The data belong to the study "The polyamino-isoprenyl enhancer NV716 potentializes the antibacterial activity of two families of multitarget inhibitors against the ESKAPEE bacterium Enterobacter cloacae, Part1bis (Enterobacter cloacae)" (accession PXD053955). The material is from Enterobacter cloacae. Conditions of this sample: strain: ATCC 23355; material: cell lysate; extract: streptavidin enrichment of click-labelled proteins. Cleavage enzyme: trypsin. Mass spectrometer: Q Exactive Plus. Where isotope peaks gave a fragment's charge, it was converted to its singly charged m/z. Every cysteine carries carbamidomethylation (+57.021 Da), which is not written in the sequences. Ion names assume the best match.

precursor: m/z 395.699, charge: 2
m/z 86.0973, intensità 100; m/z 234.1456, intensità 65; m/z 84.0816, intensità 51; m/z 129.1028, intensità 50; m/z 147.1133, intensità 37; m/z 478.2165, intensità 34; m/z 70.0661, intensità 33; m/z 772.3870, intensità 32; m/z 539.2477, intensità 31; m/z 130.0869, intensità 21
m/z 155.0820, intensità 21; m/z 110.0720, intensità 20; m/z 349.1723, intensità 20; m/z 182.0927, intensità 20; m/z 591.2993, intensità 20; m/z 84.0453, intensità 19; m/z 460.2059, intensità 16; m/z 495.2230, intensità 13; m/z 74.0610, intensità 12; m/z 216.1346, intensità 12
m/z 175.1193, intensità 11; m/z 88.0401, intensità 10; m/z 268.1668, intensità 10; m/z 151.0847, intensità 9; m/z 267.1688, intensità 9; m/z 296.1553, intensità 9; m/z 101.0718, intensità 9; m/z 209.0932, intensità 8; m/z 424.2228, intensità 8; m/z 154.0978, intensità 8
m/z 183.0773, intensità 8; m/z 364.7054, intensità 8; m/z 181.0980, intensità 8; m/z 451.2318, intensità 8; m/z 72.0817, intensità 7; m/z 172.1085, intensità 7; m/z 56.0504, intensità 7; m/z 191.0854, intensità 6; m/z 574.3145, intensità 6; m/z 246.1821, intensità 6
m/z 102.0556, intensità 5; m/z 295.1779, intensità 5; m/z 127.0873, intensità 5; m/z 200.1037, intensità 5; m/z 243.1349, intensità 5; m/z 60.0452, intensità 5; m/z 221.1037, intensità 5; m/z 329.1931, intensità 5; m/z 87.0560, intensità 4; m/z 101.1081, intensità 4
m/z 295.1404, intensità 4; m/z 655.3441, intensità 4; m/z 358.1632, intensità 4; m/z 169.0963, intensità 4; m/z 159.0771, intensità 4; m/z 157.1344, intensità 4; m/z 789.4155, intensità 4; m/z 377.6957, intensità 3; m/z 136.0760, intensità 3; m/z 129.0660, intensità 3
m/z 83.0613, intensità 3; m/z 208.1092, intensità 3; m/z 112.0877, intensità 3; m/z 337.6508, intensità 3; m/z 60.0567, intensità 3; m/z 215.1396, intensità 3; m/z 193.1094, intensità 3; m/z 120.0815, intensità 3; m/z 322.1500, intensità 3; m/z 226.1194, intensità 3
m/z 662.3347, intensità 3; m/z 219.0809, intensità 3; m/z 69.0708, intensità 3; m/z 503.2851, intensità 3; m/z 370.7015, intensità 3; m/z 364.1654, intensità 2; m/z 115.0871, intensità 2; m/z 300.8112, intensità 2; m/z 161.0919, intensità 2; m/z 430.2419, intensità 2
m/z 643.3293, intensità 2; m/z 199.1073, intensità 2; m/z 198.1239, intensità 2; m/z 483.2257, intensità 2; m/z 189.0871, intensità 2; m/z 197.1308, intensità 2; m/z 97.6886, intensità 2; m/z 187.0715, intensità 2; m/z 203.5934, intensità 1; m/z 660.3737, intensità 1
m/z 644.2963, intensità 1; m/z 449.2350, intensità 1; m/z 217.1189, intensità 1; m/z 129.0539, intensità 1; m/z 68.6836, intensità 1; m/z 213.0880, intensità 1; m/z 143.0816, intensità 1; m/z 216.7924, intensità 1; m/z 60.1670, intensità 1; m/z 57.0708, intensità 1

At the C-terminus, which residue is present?
Lysine, K.

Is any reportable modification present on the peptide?
The answer is no.

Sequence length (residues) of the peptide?
It has 7 residues.

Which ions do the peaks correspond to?
y1+ +K = 147.1133, y2+ +S = 234.1456, y3+ +D = 349.1723, y4+ +E = 478.2165, y5+ +I = 591.2993, y5++ = 296.1553, y6+ +A = 662.3347, b2+ +QA = 200.1037, b6+ = 644.2963, y1-H2O+ = 129.1028, y1-NH3+ = 130.0869, y2-H2O+ = 216.1346, y2-NH3+ = 217.1189, y4-H2O+ = 460.2059, b2-H2O+ = 182.0927, b2-NH3+ = 183.0773, b3-H2O+ = 295.1779, b4-H2O+ = 424.2228, b5-H2O+ = 539.2477, a1+ = 101.0718, a2+ = 172.1085, internal-IE-CO = 215.1396, internal-IE = 243.1349, internal-IED = 358.1632, S immonium = 60.0452, E-H2O immonium = 84.0453, K-NH3 immonium = 84.0816, L/I immonium = 86.0973, D immonium = 88.0401, K immonium = 101.1081, E immonium = 102.0556

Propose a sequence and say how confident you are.
1. QAIEDSK	0.99

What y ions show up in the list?
y1, y2, y3, y4, y5 and y6.

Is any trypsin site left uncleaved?
None present.